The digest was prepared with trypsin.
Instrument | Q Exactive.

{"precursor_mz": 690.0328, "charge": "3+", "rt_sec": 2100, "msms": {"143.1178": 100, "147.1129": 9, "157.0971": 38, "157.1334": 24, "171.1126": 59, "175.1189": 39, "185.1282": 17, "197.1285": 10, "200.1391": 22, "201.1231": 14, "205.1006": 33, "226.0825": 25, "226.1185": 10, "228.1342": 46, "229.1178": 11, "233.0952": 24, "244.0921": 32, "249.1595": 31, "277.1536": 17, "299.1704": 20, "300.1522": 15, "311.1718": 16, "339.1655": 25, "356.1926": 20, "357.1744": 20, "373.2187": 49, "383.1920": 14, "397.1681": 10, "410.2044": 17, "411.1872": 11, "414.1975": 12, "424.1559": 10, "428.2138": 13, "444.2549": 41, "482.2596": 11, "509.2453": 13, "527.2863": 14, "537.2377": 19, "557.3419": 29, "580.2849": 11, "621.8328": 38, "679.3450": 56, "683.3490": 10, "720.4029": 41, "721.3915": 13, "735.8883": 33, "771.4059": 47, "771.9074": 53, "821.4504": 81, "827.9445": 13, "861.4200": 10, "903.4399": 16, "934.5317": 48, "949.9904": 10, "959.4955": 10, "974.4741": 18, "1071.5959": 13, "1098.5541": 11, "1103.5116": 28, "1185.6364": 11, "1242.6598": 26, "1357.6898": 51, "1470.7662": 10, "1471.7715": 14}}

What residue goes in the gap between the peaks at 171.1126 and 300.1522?
The match is glutamate (E): gap 129.0396, residue mass 129.0426.

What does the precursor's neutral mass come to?
First m/z − 1.00728, then × 3: 2067.077 Da.

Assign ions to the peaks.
{"y1": 175.12, "y3": 373.22, "y4": 444.25, "y5": 557.34, "y6": 720.40, "y7": 821.45, "y8": 934.53, "y9": 1071.60, "y11": 1185.64, "y12": 1242.66, "y12(2+)": 621.83, "y13": 1357.69, "y13(2+)": 679.35, "y14": 1470.77, "y14(2+)": 735.89, "y15(2+)": 771.41, "y16(2+)": 827.94, "b2": 171.11, "b3": 300.15, "b4": 414.20, "b5": 527.29, "y3-17": 356.19, "b4-17": 397.17, "a2": 143.12, "internal-LA-28": 157.13, "internal-LA": 185.13, "internal-NL-28": 200.14, "internal-VE-28": 201.12, "internal-EN-18": 226.08, "internal-NL": 228.13, "internal-VE": 229.12, "internal-EN": 244.09, "internal-YL-28": 249.16, "internal-YL": 277.15, "internal-NLA": 299.17, "internal-ENL-18": 339.17, "internal-ENL": 357.17, "internal-ENLA": 428.21, "y15(2+) 13C": 771.91, "y14 13C": 1471.77}

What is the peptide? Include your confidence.
AVENLALDGGGHLTYLAPTR
Match confidence: almost certain

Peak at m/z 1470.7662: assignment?
m/z: 1470.7662 | Ion: y14 | Description: the last 14 residues (LDGGGHLTYLAPTR), charge 1+

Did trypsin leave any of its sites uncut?
It has none.

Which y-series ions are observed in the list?
y1, y3, y4, y5, y6, y7, y8, y9, y11, y12, y13, y14, y15 and y16.